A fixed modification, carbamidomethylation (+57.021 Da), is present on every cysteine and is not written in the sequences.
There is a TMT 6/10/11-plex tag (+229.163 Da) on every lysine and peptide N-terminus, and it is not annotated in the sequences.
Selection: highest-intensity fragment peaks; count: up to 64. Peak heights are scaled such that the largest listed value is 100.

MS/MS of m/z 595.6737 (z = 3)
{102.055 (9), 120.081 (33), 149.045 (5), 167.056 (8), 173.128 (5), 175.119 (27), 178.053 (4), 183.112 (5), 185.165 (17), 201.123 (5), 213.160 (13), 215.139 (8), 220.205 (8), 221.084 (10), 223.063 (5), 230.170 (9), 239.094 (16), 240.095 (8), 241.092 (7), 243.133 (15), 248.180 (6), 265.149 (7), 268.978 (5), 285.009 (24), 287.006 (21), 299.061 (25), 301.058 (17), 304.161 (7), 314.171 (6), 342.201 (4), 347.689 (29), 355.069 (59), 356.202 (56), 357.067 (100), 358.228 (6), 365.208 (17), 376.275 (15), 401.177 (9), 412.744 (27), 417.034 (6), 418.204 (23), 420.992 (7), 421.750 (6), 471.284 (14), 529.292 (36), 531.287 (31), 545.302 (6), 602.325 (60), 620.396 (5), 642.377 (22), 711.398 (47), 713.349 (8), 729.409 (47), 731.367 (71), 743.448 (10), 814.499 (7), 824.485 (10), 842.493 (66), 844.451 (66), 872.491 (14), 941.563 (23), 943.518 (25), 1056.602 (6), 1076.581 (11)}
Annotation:
m/z 175.119: y1 +R
m/z 304.161: y2 +E
m/z 418.204: y3 +N
m/z 531.287: y4 +L
m/z 602.325: y5 +A
m/z 731.367: y6 +E
m/z 844.451: y7 +L
m/z 943.518: y8 +V
m/z 1056.602: y9 +L
m/z 358.228: b1 +Q
m/z 529.292: b3 +GN
m/z 642.377: b4 +I
m/z 729.409: b5 +S
m/z 842.493: b6 +L
m/z 941.563: b7 +V
m/z 401.177: y3-17
m/z 711.398: b5-18
m/z 824.485: b6-18
m/z 814.499: a6
m/z 173.128: internal-IS-28
m/z 183.112: internal-IS-18
m/z 185.165: internal-LV-28
m/z 201.123: internal-IS
m/z 213.160: internal-LV
m/z 215.139: internal-LE-28
m/z 243.133: internal-LE
m/z 314.171: internal-LEA
m/z 342.201: internal-VLE
m/z 102.055: Imm-E
m/z 230.170: whole tag
Rank 1: QGNISLVLEALNER
Confidence: very strong
Molecular formula: C74[13C]4H134N21[15N]O25; Share of listed intensity explained: 53%; Bonds covered: 12 of 13; Neutral mass: 1783.999 Da; Residues whose order the peaks leave open: G2-N3

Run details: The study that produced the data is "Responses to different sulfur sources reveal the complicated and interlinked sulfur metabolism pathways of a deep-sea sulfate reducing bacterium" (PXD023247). The sample material stems from Oceanidesulfovibrio marinus. Experimental condition: run type: fraction series; strain: CS1; material: cells. enzyme=trypsin. The fragmentation method was HCD, and the measurements were made on Q Exactive Plus.